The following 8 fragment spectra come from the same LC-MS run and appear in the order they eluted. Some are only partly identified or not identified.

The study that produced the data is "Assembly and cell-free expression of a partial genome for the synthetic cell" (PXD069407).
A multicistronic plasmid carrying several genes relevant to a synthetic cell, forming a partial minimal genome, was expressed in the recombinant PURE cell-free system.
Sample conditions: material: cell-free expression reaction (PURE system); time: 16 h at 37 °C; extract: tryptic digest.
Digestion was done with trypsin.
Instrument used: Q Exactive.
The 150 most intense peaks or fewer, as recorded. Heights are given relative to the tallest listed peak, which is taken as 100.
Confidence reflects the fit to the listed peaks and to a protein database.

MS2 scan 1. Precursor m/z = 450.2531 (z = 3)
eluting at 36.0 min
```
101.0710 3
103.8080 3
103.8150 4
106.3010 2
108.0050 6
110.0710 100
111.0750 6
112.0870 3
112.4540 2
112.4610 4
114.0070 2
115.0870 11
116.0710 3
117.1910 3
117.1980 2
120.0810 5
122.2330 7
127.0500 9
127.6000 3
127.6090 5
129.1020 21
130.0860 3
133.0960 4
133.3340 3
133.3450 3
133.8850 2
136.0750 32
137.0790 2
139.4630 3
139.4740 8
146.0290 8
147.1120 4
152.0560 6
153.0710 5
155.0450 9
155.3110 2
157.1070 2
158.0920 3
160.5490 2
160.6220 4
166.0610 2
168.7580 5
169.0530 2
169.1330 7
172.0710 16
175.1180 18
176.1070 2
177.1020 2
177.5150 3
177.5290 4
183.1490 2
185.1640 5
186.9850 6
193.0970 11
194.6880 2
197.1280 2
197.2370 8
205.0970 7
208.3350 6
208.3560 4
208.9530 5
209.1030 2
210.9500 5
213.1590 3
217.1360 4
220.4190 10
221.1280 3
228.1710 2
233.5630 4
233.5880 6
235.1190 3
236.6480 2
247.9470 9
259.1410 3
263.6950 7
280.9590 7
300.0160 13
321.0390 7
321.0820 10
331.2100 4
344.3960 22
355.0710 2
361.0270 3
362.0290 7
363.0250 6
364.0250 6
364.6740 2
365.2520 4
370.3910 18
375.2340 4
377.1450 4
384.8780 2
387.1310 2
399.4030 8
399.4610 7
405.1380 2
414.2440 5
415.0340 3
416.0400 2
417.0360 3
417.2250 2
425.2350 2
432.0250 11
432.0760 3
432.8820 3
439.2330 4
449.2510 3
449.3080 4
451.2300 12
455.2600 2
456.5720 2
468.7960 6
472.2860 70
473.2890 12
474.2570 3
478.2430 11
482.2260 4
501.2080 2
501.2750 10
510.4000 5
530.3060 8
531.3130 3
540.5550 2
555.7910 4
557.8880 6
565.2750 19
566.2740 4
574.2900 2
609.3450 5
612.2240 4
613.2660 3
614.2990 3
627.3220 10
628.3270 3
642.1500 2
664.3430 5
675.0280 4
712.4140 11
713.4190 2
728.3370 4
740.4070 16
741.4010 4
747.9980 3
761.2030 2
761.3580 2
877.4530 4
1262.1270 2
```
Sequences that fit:
  RIENGGLHPVTR (0.90)
Elemental formula: C57H97N21O17 | Neutral mass: 1347.737 Da
Identified fragments: Imm-H 110.0710 | Imm-H+i 111.0750 | Imm-R-NH3 112.0870 | y1-H2O 157.1070 | y1-NH3 158.0920 | y1 175.1180 | y4²⁺ 236.6480 | y2-NH3 259.1410 | y3 375.2340 | b8²⁺ 439.2330 | y4-NH3 455.2600 | y4 472.2860 | y4+i 473.2890 | y5 609.3450 | b6 627.3220 | b6+i 628.3270 | b7 740.4070 | b8 877.4530

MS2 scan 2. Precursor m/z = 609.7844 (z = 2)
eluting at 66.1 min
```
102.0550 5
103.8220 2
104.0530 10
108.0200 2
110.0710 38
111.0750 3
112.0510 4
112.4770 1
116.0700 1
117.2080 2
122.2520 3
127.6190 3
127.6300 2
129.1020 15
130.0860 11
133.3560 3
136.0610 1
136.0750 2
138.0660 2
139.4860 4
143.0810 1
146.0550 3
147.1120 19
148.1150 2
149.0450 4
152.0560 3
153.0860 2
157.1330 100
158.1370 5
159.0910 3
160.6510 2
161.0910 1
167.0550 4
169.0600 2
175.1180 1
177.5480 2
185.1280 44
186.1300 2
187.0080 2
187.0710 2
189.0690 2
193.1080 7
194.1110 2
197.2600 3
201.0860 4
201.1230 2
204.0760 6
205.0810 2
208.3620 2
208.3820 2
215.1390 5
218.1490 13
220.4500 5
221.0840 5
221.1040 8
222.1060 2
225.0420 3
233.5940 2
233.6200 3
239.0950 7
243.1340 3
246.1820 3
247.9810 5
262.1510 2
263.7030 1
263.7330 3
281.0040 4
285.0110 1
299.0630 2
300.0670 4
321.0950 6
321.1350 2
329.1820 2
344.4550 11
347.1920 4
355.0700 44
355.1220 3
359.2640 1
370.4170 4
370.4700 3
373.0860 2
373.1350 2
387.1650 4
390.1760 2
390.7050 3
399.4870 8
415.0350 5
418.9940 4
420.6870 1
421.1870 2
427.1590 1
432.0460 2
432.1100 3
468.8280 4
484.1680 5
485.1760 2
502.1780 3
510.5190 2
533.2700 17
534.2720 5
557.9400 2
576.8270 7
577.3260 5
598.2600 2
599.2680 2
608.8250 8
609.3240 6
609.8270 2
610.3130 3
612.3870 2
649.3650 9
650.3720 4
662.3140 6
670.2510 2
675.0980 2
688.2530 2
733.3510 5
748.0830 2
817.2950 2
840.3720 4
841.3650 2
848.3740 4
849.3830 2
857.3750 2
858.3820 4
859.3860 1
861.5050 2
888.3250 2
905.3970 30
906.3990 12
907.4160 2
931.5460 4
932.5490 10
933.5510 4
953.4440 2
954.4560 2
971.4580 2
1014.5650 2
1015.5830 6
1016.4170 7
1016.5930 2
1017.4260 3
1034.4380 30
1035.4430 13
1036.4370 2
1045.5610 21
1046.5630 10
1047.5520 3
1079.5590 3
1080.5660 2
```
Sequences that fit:
  ALEGDAEWEAK (0.99)
Elemental formula: C53H79N13O20 | Neutral mass: 1217.554 Da
Identified fragments: Imm-E 102.0550 | y1-H2O 129.1020 | y1-NH3 130.0860 | y1 147.1120 | y1+i 148.1150 | a2 157.1330 | a2+i 158.1370 | Imm-W 159.0910 | EG-H2O internal 169.0600 | b2 185.1280 | b2+i 186.1300 | EG internal 187.0710 | AE internal 201.0860 | y2-NH3 201.1230 | LE-CO internal 215.1390 | y2 218.1490 | LE internal 243.1340 | y3-H2O 329.1820 | y3 347.1920 | EGDA internal 373.1350 | AEW internal 387.1650 | y4 533.2700 | y4+i 534.2720 | y5 662.3140 | y6 733.3510 | y7 848.3740 | y7+i 849.3830 | y8 905.3970 | y8+i 906.3990 | y9 1034.4380 | y9+i 1035.4430

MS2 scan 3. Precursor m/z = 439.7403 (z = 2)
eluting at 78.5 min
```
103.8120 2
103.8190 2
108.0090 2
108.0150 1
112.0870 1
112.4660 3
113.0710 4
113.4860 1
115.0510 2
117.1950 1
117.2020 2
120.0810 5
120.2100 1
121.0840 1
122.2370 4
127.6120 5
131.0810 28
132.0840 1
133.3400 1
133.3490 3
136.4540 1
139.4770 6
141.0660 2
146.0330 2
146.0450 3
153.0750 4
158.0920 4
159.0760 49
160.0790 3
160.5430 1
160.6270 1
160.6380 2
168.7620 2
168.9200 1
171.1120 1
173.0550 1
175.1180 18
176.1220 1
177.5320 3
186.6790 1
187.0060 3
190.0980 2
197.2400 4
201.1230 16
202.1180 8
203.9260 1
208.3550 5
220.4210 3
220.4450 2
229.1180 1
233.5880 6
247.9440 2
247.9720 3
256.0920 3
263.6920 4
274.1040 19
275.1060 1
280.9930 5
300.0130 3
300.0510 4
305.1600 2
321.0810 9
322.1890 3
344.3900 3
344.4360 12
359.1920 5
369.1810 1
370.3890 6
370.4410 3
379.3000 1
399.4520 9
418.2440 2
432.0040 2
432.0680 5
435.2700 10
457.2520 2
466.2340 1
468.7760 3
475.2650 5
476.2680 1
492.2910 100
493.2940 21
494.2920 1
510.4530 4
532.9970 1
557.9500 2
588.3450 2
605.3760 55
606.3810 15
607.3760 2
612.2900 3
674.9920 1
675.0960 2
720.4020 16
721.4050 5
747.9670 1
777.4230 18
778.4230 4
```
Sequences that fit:
  TGDIGLFR (0.99)
Elemental formula: C39H63N11O12 | Neutral mass: 877.466 Da
Identified fragments: Imm-R-NH3 112.0870 | Imm-F 120.0810 | Imm-F+i 121.0840 | a2 131.0810 | a2+i 132.0840 | b2-H2O 141.0660 | y1-NH3 158.0920 | b2 159.0760 | b2+i 160.0790 | IG internal 171.1120 | GD internal 173.0550 | y1 175.1180 | y1+i 176.1220 | DI-CO internal 201.1230 | DI internal 229.1180 | b3-H2O 256.0920 | b3 274.1040 | b3+i 275.1060 | y2-NH3 305.1600 | y2 322.1890 | y3-NH3 418.2440 | y3 435.2700 | y4-NH3 475.2650 | y4-NH3+i 476.2680 | y4 492.2910 | y4+i 493.2940 | y5-NH3 588.3450 | y5 605.3760 | y5+i 606.3810 | y6 720.4020 | y6+i 721.4050 | y7 777.4230 | y7+i 778.4230

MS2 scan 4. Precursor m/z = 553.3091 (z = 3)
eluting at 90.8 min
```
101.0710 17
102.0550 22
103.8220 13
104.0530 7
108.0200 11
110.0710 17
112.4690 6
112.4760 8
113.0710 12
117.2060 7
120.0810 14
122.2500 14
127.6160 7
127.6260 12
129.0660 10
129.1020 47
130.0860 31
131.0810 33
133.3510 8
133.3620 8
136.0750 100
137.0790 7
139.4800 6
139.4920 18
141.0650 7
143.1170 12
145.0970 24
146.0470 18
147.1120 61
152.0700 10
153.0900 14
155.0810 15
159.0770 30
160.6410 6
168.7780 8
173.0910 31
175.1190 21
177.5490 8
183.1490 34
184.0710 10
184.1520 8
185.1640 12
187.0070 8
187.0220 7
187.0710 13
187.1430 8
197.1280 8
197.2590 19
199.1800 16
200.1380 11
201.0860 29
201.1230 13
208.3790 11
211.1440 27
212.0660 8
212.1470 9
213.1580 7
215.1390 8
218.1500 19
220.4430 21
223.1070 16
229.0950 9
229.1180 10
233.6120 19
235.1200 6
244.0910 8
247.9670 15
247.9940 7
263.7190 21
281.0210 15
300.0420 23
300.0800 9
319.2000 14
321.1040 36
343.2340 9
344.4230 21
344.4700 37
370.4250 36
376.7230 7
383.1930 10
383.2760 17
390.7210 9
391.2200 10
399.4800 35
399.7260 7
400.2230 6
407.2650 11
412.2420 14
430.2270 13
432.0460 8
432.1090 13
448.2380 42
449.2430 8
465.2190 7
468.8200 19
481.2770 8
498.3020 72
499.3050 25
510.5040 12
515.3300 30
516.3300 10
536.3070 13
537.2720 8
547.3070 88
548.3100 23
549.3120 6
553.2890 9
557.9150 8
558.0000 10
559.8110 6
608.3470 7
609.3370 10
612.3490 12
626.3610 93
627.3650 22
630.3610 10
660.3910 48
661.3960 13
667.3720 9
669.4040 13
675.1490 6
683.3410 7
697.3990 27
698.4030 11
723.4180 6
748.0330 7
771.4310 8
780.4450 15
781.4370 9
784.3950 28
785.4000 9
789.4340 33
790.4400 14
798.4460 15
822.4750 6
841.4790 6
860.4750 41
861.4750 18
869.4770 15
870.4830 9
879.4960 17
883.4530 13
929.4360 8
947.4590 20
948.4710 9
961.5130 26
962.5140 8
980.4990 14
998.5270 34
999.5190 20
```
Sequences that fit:
  VLERSNAVDLIVSDK (0.80)
  VLERSNVADLIVSDK (0.05)
Neutral mass: 1656.905 Da
Identified fragments for the leading candidate: Imm-E 102.0550 | y1-H2O 129.1020 | y1-NH3 130.0860 | y1 147.1120 | a2 185.1640 | b2 213.1580 | y4-H2O 430.2270 | y4 448.2380 | y4+i 449.2430 | b4-NH3 481.2770 | b4 498.3020 | b4+i 499.3050 | p-H2O³⁺ 547.3070 | y7-H2O 771.4310 | y7 789.4340 | y7+i 790.4400 | a8 841.4790 | b8 869.4770 | b8+i 870.4830

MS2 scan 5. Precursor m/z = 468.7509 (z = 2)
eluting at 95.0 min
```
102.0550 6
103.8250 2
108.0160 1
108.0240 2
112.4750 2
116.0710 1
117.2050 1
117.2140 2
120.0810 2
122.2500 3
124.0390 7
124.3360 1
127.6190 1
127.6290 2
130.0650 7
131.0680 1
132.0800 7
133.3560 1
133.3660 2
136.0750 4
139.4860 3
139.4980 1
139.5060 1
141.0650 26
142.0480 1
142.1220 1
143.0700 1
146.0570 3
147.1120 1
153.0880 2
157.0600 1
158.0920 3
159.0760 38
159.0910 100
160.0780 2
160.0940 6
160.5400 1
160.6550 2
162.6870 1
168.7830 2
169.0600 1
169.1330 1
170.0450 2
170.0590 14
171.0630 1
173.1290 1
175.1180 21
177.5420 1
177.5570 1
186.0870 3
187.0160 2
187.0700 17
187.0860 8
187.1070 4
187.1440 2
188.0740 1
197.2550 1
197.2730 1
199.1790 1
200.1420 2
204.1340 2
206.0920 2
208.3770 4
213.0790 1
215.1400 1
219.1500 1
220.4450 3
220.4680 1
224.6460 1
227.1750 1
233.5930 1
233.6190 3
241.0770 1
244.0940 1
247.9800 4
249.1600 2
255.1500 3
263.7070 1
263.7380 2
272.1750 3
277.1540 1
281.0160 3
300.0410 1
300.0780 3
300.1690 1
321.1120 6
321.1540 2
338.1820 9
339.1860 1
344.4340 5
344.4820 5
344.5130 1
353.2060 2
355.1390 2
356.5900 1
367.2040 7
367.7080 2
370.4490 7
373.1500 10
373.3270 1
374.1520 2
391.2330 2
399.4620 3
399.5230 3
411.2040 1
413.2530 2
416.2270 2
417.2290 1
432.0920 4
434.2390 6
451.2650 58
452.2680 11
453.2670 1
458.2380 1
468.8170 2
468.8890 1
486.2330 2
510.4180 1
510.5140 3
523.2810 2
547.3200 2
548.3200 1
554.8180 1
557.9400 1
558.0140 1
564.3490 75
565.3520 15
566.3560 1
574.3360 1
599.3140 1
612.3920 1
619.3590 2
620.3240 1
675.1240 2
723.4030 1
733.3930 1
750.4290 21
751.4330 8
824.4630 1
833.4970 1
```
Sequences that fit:
  GEWLLYR (0.99)
Elemental formula: C45H65N11O11 | Neutral mass: 935.487 Da
Identified fragments: Imm-E 102.0550 | Imm-Y 136.0750 | y1-NH3 158.0920 | a2 159.0760 | Imm-W 159.0910 | a2+i 160.0780 | Imm-W+i 160.0940 | b2-H2O 169.0600 | y1 175.1180 | b2 187.0700 | LL-CO internal 199.1790 | LL internal 227.1750 | LY-CO internal 249.1600 | WL-CO internal 272.1750 | LY internal 277.1540 | WL internal 300.1690 | y2-NH3 321.1540 | y2 338.1820 | y2+i 339.1860 | b3-H2O 355.1390 | y5-NH3²⁺ 367.2040 | y5-NH3²⁺+i 367.7080 | b3 373.1500 | b3+i 374.1520 | WLL internal 413.2530 | y3-NH3 434.2390 | y3 451.2650 | y3+i 452.2680 | y3+2i 453.2670 | a4 458.2380 | b4 486.2330 | y4-NH3 547.3200 | y4-NH3+i 548.3200 | y4 564.3490 | y4+i 565.3520 | y4+2i 566.3560 | b5 599.3140 | y5 750.4290 | y5+i 751.4330

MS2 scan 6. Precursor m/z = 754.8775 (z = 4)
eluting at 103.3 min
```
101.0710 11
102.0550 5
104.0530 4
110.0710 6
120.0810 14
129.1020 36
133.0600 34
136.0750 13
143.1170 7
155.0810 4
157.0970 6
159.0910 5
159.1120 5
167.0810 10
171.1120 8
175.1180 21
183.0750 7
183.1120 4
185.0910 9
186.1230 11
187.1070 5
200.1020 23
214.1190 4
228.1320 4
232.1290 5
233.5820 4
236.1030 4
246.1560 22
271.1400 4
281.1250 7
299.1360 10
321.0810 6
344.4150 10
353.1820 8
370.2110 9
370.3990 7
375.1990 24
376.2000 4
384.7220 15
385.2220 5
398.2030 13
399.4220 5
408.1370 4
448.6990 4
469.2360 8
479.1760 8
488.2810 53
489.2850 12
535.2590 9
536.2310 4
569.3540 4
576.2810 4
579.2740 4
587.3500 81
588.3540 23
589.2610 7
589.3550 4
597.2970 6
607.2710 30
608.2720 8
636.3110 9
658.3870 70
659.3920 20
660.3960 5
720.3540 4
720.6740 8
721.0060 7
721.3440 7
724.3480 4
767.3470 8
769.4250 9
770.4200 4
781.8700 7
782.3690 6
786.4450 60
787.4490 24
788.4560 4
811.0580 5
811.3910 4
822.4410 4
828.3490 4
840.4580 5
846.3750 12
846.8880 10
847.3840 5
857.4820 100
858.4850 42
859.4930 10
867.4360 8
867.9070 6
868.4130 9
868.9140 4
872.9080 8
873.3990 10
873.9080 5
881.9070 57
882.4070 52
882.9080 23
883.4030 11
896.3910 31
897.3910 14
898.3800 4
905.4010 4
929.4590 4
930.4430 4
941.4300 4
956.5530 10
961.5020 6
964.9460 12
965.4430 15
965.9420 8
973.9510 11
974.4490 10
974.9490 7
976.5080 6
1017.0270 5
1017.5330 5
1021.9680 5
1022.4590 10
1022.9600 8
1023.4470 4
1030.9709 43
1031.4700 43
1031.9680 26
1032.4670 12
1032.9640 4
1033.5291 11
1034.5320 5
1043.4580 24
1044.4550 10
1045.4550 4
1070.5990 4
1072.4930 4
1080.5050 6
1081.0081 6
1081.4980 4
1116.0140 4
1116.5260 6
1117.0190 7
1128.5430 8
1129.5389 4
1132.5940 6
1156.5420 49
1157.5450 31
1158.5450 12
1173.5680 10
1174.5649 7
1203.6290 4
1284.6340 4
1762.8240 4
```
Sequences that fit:
  GRASYTMEFLKYDEAPSNVAQAVIEAR (0.99)
Elemental formula: C132H206N36O43S | Neutral mass: 3015.481 Da
Identified fragments: Imm-Q 101.0710 | Imm-E 102.0550 | Imm-M 104.0530 | Imm-F 120.0810 | Imm-Y 136.0750 | VA-CO internal 143.1170 | PS-CO internal 157.0970 | PS-H2O internal 167.0810 | VA internal 171.1120 | y1 175.1180 | PS internal 185.0910 | NV-CO internal 186.1230 | AQ internal 200.1020 | NV internal 214.1190 | y2 246.1560 | AQA internal 271.1400 | PSN-H2O internal 281.1250 | PSN internal 299.1360 | y3 375.1990 | y3+i 376.2000 | y7-H2O²⁺ 384.7220 | y7-H2O²⁺+i 385.2220 | PSNV internal 398.2030 | YDE internal 408.1370 | b8²⁺ 448.6990 | PSNVA internal 469.2360 | YDEA internal 479.1760 | y4 488.2810 | y4+i 489.2850 | b5 535.2590 | KYDE internal 536.2310 | y5 587.3500 | y5+i 588.3540 | y5+2i 589.3550 | PSNVAQ internal 597.2970 | b6 636.3110 | y6 658.3870 | y6+i 659.3920 | y6+2i 660.3960 | b19³⁺ 720.6740 | b19³⁺+i 721.0060 | b19³⁺+2i 721.3440 | b12²⁺ 724.3480 | b7 767.3470 | y7-NH3 769.4250 | b13²⁺ 781.8700 | b13²⁺+i 782.3690 | y7 786.4450 | y7+i 787.4490 | y7+2i 788.4560 | y8-NH3 840.4580 | y8 857.4820 | y8+i 858.4850 | y8+2i 859.4930 | b15-H2O²⁺ 872.9080 | b15-NH3²⁺ 873.3990 | b15-NH3²⁺+i 873.9080 | b15²⁺ 881.9070 | b15²⁺+i 882.4070 | b15²⁺+2i 882.9080 | b15²⁺+3i 883.4030 | b8 896.3910 | b8+i 897.3910 | b16²⁺ 930.4430 | y9 956.5530 | b17-H2O²⁺ 964.9460 | b17-H2O²⁺+i 965.4430 | b17-H2O²⁺+2i 965.9420 | b17²⁺ 973.9510 | b17²⁺+i 974.4490 | b17²⁺+2i 974.9490 | b18-H2O²⁺ 1021.9680 | b18-NH3²⁺ 1022.4590 | b18-NH3²⁺+i 1022.9600 | b18²⁺ 1030.9709 | b18²⁺+i 1031.4700 | b18²⁺+2i 1031.9680 | b18²⁺+3i 1032.4670 | b9 1043.4580 | b9+i 1044.4550 | b9+2i 1045.4550 | y10 1070.5990 | b19²⁺ 1080.5050 | b19²⁺+i 1081.0081 | b20²⁺ 1116.0140 | a10 1128.5430 | a10+i 1129.5389 | b10 1156.5420 | b10+i 1157.5450 | b10+2i 1158.5450 | b11 1284.6340 | b15 1762.8240

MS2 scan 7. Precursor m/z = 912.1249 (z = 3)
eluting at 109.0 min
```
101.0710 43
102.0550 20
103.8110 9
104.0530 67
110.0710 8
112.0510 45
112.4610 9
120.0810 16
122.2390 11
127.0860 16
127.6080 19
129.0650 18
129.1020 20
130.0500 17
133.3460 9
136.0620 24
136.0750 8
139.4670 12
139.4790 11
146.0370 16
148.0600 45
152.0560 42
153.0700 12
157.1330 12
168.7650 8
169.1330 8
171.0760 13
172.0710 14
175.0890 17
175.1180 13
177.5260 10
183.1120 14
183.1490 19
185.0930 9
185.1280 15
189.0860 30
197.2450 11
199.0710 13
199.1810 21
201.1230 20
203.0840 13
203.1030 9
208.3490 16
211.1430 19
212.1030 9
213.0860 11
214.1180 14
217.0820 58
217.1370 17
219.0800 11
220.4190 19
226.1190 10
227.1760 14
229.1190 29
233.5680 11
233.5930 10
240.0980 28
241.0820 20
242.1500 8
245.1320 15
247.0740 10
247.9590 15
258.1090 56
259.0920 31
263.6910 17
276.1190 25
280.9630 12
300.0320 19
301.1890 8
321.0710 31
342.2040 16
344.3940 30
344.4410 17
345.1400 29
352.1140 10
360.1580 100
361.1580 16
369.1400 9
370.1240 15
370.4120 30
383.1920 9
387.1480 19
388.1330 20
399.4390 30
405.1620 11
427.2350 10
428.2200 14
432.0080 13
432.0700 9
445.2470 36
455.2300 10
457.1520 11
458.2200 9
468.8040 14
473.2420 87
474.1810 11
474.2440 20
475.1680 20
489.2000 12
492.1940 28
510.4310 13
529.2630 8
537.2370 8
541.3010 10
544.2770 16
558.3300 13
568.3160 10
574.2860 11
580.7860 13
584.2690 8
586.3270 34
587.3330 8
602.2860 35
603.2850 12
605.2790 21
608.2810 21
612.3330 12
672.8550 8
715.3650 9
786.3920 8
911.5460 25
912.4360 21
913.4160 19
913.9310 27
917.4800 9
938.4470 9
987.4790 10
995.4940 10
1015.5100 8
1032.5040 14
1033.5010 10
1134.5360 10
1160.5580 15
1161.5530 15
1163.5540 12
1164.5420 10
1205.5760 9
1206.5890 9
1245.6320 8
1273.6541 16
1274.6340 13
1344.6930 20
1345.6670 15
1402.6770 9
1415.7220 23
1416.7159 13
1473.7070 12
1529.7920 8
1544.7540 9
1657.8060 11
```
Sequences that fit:
  LDMLIEPIIQEHQADQLAALSEQE (0.90)
Elemental formula: C118H192N30O42S | Neutral mass: 2733.353 Da
Identified fragments: Imm-Q 101.0710 | Imm-E 102.0550 | Imm-M 104.0530 | Imm-H 110.0710 | y1-H2O 130.0500 | y1 148.0600 | a2 201.1230 | b2 229.1190 | y2-H2O 258.1090 | y2-NH3 259.0920 | y2 276.1190 | SEQ internal 345.1400 | b3 360.1580 | b3+i 361.1580 | y3-H2O 387.1480 | y3-NH3 388.1330 | y3 405.1620 | a4 445.2470 | b4-H2O 455.2300 | b4 473.2420 | y4-H2O 474.1810 | b4+i 474.2440 | y4-NH3 475.1680 | y4 492.1940 | a5 558.3300 | b5-H2O 568.3160 | b5 586.3270 | b5+i 587.3330 | y5 605.2790 | b6 715.3650 | b12-NH3 1415.7220 | b12-NH3+i 1416.7159

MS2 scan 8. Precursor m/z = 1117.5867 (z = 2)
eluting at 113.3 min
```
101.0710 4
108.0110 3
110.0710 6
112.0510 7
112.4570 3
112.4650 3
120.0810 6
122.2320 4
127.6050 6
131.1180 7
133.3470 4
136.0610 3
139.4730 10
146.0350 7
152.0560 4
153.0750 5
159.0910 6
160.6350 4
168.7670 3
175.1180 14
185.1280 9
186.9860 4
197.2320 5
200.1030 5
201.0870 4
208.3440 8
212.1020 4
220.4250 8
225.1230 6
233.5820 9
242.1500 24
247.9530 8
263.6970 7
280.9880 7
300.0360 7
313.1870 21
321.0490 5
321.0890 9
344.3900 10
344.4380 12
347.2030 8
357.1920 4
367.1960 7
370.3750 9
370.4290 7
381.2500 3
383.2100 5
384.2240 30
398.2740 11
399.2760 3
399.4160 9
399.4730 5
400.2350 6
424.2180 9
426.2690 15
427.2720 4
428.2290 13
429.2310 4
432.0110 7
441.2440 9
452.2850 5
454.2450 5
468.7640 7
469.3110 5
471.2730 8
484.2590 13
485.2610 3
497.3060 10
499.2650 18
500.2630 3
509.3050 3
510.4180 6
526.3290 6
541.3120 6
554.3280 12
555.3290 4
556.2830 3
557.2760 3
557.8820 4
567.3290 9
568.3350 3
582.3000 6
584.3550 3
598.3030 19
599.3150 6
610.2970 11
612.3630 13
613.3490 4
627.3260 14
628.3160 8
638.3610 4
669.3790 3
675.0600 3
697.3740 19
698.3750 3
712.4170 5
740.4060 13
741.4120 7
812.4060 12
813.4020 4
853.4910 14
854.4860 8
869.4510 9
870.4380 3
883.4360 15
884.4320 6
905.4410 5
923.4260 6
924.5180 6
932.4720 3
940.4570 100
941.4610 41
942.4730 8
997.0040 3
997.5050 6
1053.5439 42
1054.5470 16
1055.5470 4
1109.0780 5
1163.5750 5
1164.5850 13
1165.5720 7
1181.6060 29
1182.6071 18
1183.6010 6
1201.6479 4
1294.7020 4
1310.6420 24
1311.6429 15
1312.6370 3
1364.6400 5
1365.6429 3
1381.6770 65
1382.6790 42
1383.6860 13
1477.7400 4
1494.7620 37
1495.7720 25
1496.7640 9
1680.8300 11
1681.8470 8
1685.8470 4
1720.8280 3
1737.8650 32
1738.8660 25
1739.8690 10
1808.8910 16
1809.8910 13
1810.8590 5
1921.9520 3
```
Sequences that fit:
  IQALAGWIAEQIGADVNHATR (0.99)
Elemental formula: C98H156N30O30 | Neutral mass: 2233.159 Da
Identified fragments: Imm-Q 101.0710 | Imm-H 110.0710 | Imm-W 159.0910 | y1 175.1180 | AL internal 185.1280 | QA internal 200.1030 | AE internal 201.0870 | b2-NH3 225.1230 | b2 242.1500 | b3 313.1870 | y3 347.2030 | GWI internal 357.1920 | QALA internal 384.2240 | a4 398.2740 | a4+i 399.2760 | b4 426.2690 | b4+i 427.2720 | LAGW internal 428.2290 | LAGW internal+i 429.2310 | a5 469.3110 | y4 484.2590 | y4+i 485.2610 | b5 497.3060 | b6 554.3280 | b6+i 555.3290 | y11-H2O²⁺ 582.3000 | y5 598.3030 | y6 697.3740 | y6+i 698.3750 | a7 712.4170 | b7 740.4060 | b7+i 741.4120 | y7 812.4060 | y7+i 813.4020 | b8 853.4910 | y8 883.4360 | y8+i 884.4320 | y9-NH3 923.4260 | b9 924.5180 | y9 940.4570 | y9+i 941.4610 | y19²⁺ 997.0040 | y19²⁺+i 997.5050 | y10 1053.5439 | y10+i 1054.5470 | y10+2i 1055.5470 | p-NH3²⁺ 1109.0780 | y11-H2O 1163.5750 | b11-NH3 1164.5850 | y11 1181.6060 | y11+i 1182.6071 | y11+2i 1183.6010 | b12 1294.7020 | y12 1310.6420 | y12+i 1311.6429 | y12+2i 1312.6370 | y13-NH3 1364.6400 | y13-NH3+i 1365.6429 | y13 1381.6770 | y13+i 1382.6790 | y13+2i 1383.6860 | y14-NH3 1477.7400 | y14 1494.7620 | y14+i 1495.7720 | y14+2i 1496.7640 | y15 1680.8300 | y15+i 1681.8470 | y16-NH3 1720.8280 | y16 1737.8650 | y16+i 1738.8660 | y16+2i 1739.8690 | y17 1808.8910 | y17+i 1809.8910